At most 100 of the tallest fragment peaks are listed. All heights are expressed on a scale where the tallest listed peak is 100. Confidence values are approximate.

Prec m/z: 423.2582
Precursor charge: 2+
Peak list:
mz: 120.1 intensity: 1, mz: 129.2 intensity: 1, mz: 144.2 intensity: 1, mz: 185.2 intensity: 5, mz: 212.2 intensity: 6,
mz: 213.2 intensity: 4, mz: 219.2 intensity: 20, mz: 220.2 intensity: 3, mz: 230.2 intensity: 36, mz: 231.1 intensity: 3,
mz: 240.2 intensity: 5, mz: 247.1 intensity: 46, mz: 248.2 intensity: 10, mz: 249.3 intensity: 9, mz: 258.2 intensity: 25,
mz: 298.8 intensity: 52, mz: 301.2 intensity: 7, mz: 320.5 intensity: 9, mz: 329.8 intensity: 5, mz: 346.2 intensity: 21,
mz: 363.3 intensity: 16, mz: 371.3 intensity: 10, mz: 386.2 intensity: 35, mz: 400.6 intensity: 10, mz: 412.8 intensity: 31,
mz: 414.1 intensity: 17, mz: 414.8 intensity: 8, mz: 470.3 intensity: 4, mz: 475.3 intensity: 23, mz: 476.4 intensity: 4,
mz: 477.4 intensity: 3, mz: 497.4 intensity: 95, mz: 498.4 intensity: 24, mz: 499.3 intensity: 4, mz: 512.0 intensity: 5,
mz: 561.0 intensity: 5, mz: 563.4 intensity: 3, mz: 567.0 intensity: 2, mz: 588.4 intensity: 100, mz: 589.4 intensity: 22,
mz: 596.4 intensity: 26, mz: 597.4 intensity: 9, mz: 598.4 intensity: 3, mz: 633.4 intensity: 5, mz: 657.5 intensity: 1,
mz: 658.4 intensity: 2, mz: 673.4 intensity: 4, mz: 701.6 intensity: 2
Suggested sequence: (cam)-SLLVQTK
Probability correct: 0.80
Also possible: something unlisted 0.20
What each peak is: 248.2 is y2, 475.3 is y4, 588.4 is y5, 258.2 is b2, 371.3 is b3, 470.3 is b4, 598.4 is b5, 240.2 is b2-18, 230.2 is a2, 414.1 is precursor-18^2, 476.4 is y4 iso1, 589.4 is y5 iso1

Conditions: The study covers Homo sapiens and Mus musculus. Sample conditions: method: CID, ion trap MS/MS peak list (MaxQuant). The protease used was trypsin. MS2 resolution: low (0.5 m/z tolerance).